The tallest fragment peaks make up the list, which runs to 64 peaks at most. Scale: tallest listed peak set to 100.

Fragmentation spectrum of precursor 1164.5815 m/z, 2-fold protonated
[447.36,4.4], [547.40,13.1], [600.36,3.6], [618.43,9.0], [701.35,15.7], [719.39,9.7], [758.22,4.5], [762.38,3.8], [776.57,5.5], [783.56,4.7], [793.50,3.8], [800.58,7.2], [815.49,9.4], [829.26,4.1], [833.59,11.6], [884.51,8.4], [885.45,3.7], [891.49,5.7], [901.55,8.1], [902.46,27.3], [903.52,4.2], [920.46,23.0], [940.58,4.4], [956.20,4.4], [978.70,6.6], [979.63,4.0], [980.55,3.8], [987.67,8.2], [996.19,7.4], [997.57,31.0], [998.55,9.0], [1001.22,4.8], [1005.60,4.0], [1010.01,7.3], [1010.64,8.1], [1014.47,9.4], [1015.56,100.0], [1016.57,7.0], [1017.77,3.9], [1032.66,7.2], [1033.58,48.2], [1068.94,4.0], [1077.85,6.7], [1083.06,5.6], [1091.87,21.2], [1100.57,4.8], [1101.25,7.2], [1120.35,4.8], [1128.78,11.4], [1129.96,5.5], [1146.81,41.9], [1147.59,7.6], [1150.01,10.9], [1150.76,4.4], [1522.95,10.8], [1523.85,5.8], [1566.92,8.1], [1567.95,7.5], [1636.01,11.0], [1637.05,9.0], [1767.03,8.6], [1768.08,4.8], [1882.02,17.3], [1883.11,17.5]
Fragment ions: 447.36 (y3+ +HYK); 1033.58 (y8+); 1566.92 (y12+); 762.38 (b7+); 1522.95 (b13+); 1636.01 (b14+ +I); 1767.03 (b15+ +M); 1882.02 (b16+ +D); 1091.87 (b18++ +HY); 1015.56 (y8-H2O+); 1523.85 (b13+ isotope); 1567.95 (y12+ isotope); 1637.05 (b14+ isotope); 1768.08 (b15+ isotope); 1883.11 (b16+ isotope)
Proposed peptide: SFNANLDTLYRQVIMDHYK (0.90)
PTMs: none | Organism: Bacillus subtilis | Residues the ladder does not order: S1-D7, T8-R11, Q12-V13, H17-Y18

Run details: The sample was sourced from Bacillus subtilis subsp. subtilis str. 168. Recorded for this sample: strain: 168 trp+; material: cells (intracellular proteins); extract: Lys-C digest; method: LTQ Orbitrap Elite, CID. These are CID spectra. Fragment tolerance: 0.5 m/z.